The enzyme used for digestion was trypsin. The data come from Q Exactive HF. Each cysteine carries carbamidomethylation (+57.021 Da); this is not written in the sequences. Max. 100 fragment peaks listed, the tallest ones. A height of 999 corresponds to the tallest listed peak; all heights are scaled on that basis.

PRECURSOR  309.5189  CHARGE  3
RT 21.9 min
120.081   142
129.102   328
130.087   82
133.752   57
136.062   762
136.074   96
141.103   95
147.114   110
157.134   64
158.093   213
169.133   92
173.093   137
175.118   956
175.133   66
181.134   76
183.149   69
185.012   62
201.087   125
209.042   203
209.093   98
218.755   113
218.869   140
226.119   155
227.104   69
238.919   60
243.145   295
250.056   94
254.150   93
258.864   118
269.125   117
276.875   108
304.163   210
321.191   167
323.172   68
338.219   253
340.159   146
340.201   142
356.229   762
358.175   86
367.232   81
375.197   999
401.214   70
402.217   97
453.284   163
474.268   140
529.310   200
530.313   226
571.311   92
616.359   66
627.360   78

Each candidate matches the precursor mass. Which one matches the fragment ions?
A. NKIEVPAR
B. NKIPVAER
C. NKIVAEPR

Answer: B

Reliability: secure, 99%
Peaks accounted for: {"158.093": "y(1)-NH3", "173.093": "int(AE-CO)", "175.118": "y(1)", "201.087": "int(AE)", "226.119": "b(2)-NH3", "243.145": "b(2)", "304.163": "y(2)", "338.219": "b(3)-H2O", "356.229": "b(3)", "358.175": "y(3)-NH3", "375.197": "y(3)", "453.284": "b(4)", "474.268": "y(4)", "571.311": "y(5)"}